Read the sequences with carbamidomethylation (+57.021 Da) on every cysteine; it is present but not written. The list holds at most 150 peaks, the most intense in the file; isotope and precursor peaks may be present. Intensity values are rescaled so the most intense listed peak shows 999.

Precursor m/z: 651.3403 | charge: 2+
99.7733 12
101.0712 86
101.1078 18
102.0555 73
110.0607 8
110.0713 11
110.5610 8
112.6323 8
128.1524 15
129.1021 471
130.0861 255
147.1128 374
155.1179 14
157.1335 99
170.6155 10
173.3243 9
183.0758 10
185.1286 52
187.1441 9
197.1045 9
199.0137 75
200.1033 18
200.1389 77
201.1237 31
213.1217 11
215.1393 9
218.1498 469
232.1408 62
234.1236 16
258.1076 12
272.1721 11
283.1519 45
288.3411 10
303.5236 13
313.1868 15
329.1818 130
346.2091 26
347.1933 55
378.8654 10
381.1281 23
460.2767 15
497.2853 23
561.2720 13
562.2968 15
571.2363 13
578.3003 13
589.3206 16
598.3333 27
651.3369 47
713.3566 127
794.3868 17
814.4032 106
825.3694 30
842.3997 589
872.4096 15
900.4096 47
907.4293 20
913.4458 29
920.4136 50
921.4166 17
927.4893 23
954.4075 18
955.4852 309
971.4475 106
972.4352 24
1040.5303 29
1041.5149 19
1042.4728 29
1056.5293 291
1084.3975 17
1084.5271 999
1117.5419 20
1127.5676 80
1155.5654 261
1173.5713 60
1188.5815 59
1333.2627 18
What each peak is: 147.1128: y1 +K, 218.1498: y2 +A, 347.1933: y3 +E, 460.2767: y4 +I, 589.3206: y5 +E, 1117.5419: y9, 1188.5815: y10 +A, 185.1286: b2 +LA, 313.1868: b3 +Q, 598.3333: b5 +ER, 713.3566: b6 +D, 842.3997: b7 +E, 955.4852: b8 +I, 1084.5271: b9 +E, 1155.5654: b10 +A, 129.1021: y1-H2O, 130.0861: y1-NH3, 200.1389: y2-H2O, 201.1237: y2-NH3, 329.1818: y3-H2O, 825.3694: b7-NH3, 157.1335: a2, 814.4032: a7, 927.4893: a8, 1056.5293: a9, 1127.5676: a10, 651.3369: parent++, 200.1033: internal-AQ, 258.1076: internal-QE, 101.0712: imm. Q, 101.1078: imm. K, 102.0555: imm. E
Proposed peptide: LAQERDEIEAK [confident, 98%]
PTMs: none
Formula: C54H92N16O21
Precursor error: +2.9 ppm
Explained intensity: 84%
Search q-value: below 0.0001
Protein match: Putative merlin/moesin/ezrin/radixin (G4VND1)
Stretches of unproven order: E4-R5

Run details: This sample is of Schistosoma mansoni origin. Recorded for this sample: material: esophageal fragment; time: adult, 45 days after mouse infection. Digest: trypsin.